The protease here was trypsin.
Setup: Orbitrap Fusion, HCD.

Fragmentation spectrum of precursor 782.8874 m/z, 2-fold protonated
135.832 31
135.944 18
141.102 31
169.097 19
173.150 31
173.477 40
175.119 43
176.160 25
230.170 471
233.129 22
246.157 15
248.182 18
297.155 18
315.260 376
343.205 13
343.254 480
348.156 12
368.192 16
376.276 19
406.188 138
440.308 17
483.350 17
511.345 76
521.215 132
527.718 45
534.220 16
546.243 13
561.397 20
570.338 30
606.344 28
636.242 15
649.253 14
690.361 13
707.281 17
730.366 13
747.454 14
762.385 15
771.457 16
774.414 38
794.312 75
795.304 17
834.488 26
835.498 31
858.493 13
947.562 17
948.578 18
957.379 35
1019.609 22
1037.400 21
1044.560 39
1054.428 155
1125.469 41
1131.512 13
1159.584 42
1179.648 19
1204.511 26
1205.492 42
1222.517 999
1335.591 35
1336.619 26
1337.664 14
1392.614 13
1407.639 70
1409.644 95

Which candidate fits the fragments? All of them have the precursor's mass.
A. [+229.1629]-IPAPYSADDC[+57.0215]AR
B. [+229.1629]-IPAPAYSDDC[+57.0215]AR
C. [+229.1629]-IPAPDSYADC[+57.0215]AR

A fits best. b and y ions matched to peaks: 19 for A, 15 for B and 14 for C.

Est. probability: 99%
Interpreted peaks:
  175.119 y1
  246.157 y2
  406.188 y3
  521.215 y4
  636.242 y5
  707.281 y6
  794.312 y7
  957.379 y8
  1054.428 y9
  527.718 y9^2+
  1125.469 y10
  1222.517 y11
  343.254 b1
  440.308 b2
  511.345 b3
  771.457 b5
  858.493 b6
  1044.560 b8
  1159.584 b9
  1037.400 y9-NH3
  1204.511 y11-H2O
  1205.492 y11-NH3
  315.260 a1
  483.350 a3
  141.102 int. PA-CO
  169.097 int. PA
  348.156 int. PYS
  534.220 int. PYSAD
  230.170 tag ion